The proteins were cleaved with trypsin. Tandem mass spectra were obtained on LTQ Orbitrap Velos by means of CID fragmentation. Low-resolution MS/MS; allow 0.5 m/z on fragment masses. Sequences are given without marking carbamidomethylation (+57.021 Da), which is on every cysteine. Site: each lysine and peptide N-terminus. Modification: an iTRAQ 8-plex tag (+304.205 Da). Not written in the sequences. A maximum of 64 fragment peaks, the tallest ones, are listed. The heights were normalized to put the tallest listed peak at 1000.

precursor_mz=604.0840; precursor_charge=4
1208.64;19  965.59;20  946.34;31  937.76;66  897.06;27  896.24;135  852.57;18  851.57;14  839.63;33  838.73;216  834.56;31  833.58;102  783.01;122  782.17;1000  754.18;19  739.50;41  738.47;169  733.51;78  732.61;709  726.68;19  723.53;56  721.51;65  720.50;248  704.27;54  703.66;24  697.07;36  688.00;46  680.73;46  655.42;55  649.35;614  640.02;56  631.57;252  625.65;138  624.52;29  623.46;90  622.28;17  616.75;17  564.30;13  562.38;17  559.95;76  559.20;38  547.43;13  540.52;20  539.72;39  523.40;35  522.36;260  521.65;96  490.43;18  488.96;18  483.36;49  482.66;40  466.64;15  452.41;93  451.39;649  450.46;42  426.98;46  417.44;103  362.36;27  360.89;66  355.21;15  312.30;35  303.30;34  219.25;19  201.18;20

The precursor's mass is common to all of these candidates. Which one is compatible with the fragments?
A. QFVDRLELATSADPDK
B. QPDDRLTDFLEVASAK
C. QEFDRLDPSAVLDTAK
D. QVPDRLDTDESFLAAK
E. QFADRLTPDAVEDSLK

Option C, QEFDRLDPSAVLDTAK. Matched fragment ions of the b and y series: 5 for A, 6 for B, 17 for C, 5 for D and 2 for E.

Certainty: 99%
Fragment ions: 451.39 = y1, 522.36 = y2, 623.46 = y3, 312.30 = y3++, 738.47 = y4, 697.07 = b9++, 732.61 = b10++, 782.17 = b11++, 838.73 = b12++, 896.24 = b13++, 720.50 = y4-H2O, 833.58 = y5-H2O, 688.00 = b9-H2O++, 723.53 = b10-H2O++, 452.41 = y1 isotope, 523.40 = y2 isotope, 624.52 = y3 isotope, 739.50 = y4 isotope